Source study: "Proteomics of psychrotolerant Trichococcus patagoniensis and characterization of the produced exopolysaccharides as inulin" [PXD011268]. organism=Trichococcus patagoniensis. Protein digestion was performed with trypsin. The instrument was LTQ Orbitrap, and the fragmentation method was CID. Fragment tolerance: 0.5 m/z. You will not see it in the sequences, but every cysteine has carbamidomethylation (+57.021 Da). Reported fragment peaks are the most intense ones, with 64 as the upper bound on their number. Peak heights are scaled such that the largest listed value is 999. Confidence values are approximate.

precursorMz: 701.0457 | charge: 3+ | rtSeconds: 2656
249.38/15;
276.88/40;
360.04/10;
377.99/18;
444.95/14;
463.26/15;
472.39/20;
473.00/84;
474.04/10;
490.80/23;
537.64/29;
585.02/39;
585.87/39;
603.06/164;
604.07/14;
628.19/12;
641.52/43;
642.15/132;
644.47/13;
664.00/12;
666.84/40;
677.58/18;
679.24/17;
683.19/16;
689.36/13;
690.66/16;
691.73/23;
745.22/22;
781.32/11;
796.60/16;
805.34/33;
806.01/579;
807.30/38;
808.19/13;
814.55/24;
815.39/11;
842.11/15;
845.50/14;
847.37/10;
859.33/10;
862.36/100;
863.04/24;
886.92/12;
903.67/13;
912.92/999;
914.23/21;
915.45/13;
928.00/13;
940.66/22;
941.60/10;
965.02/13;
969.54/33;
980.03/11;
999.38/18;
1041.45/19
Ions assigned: y(14)++ (806.01) | y(14)+++ (537.64) | y(15)++ +L (862.36) | y(16)++ +T (912.92) | y(17)++ +L (969.54) | b(2) +YL (276.88) | y(16)-H2O+++ (603.06) | b(4)-H2O (473.00) | b(6)-NH3 (642.15) | b(4)-H2O 13C (474.04)
Best match: YLTLPADVLITSMKDHQR (90%)
Modifications: none; Formula: C93H153N25O28S; Theoretical neutral mass: 2100.1038 Da; Protein's organism: Trichococcus patagoniensis; Precursor neutral mass: 2100.115 Da